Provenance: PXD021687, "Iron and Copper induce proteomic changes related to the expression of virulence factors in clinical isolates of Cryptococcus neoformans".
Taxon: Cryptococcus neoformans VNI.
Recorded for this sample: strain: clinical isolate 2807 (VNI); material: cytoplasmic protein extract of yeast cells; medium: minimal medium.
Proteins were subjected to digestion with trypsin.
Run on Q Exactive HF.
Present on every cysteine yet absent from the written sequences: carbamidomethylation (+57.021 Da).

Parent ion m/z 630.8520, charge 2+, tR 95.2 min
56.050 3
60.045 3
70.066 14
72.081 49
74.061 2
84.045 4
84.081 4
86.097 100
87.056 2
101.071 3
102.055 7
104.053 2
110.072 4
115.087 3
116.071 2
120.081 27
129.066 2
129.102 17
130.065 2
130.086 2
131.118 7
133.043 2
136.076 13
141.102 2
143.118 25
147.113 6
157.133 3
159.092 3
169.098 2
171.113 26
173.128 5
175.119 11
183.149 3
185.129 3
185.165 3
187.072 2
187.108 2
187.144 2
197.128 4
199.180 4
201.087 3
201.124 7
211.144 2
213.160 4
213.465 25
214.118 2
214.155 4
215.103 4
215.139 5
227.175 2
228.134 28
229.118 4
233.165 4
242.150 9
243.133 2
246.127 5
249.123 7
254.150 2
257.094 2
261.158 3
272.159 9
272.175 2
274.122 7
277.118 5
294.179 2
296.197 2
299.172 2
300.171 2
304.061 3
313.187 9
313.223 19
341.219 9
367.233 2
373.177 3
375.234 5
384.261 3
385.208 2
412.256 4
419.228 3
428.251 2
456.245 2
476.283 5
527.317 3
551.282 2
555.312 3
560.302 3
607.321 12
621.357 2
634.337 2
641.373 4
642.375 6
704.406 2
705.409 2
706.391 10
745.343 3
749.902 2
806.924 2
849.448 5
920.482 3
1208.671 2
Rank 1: ALGVARGASM[Oxidation]RR
Confidence: secure
Mods: oxidation on M10; Calculated monoisotopic mass: 1259.6881 Da; Explained intensity: 38%; Bonds covered: 5 of 11; Source protein: RING-type domain-containing protein (CNAG_00807, J9VFT9); Taxon: Cryptococcus neoformans; Neutral mass: 1259.689 Da
Fragment annotation: [(60.045, "imm. S"), (72.081, "imm. V"), (86.097, "imm. L/I"), (104.053, "imm. M"), (157.133, "a2"), (175.119, "y1"), (185.129, "b2"), (214.155, "a3"), (228.134, "GVA internal"), (242.150, "b3"), (313.223, "a4"), (341.219, "b4"), (384.261, "a5"), (412.256, "b5"), (849.448, "y7"), (920.482, "y8")]